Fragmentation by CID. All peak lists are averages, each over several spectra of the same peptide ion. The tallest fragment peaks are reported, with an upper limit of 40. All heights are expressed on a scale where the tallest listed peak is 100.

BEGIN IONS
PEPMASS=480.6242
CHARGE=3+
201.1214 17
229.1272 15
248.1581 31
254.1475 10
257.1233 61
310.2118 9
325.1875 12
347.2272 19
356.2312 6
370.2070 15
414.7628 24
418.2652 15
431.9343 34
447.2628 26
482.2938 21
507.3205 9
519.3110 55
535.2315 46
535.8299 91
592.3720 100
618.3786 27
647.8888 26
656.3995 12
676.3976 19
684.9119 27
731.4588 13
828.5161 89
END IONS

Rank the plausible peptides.
AGQLGGKPLVTAVTK
How sure: 99%

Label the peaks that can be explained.
y4-NH3++ at 201.1214; a3+ at 229.1272; y2+ at 248.1581; b3+ at 257.1233; int(PLV) at 310.2118; y3+ at 347.2272; int(LGGK) at 356.2312; b4+ at 370.2070; y8++ at 414.7628; y4+ at 418.2652; int(PLVTA) at 482.2938; y10++ at 507.3205; y5+ at 519.3110; y11++ at 535.8299; y12++ at 592.3720; y6+ at 618.3786; y13-NH3++ at 647.8888; y13++ at 656.3995; y14-NH3++ at 676.3976; y14++ at 684.9119; y7+ at 731.4588; y8+ at 828.5161

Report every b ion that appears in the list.
b3 and b4.